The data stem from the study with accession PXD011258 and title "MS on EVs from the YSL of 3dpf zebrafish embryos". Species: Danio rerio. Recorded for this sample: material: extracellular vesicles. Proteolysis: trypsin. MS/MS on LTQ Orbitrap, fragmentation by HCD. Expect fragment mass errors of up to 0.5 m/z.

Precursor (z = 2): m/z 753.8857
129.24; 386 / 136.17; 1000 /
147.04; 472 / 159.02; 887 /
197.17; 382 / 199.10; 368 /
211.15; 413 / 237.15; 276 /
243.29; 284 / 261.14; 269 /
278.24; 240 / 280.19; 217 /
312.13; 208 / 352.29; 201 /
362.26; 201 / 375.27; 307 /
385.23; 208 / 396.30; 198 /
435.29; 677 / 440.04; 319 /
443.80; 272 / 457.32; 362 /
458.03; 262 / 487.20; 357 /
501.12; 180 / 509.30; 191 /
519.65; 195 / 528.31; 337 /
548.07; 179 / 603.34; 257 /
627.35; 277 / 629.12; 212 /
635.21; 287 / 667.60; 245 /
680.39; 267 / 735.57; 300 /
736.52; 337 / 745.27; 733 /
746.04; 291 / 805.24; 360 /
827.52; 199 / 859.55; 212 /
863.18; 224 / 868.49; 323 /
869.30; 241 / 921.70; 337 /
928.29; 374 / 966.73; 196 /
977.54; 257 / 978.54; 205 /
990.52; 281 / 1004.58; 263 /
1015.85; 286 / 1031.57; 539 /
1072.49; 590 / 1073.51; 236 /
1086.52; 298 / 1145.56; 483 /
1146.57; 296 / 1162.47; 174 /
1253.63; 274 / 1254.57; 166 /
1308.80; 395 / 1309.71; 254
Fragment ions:
* 136.17 = Imm-Y
* 147.04 = y1
* 199.10 = b2
* 362.26 = b3
* 457.32 = y3
* 528.31 = y4
* 627.35 = y5
* 745.27 = prec-H2O^2+
* 868.49 = y7
* 1031.57 = y8
* 1145.56 = y9
* 1146.57 = y9 isotope
* 1308.80 = y10
* 1309.71 = y10 isotope
Top hit: TPYNYLQVAYFK [almost certain]
PTMs: none
Formula: C74H103N15O19
Calculated monoisotopic mass: 1505.7555 Da
Error: +0.9 ppm
Explained intensity: 29%
Bond coverage: 8 of 11
From protein: procollagen-proline 3-dioxygenase (p3h1, A0A0R4I9E8)
Location: 141-152
Neutral mass: 1505.757 Da
Order not fixed by the main ion series: T1-P2, L6-Q7, Y10-F11